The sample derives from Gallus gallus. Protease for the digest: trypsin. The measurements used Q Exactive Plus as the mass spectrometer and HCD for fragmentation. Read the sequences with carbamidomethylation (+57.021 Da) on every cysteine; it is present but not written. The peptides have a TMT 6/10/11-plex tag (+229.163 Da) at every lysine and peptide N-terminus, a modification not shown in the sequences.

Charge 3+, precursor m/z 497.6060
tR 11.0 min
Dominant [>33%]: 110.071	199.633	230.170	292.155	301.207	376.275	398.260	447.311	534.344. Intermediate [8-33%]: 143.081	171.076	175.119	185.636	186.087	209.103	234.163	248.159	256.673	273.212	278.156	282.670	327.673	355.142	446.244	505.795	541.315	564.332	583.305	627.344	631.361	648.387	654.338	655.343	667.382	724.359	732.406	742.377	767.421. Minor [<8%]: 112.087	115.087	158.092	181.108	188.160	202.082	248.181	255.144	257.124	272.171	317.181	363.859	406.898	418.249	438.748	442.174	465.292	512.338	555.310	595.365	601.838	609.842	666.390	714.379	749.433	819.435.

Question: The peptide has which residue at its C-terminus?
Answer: Lysine, written K.

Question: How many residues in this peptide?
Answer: Residues: 10.

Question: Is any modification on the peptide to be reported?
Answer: No, nothing to report.

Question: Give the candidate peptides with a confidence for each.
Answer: APPCSTNSAK (0.99)

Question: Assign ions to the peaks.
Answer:
whole tag	230.170
a1	273.212
b1	301.207
internal PPC	355.142
y1	376.275
b2	398.260
internal PPCS	442.174
y2	447.311
y3	534.344
a4	627.344
y4-17	631.361
y4	648.387
b4	655.343
a5	714.379
b5-18	724.359
y5-17	732.406
b5	742.377
y5	749.433
y6-17	819.435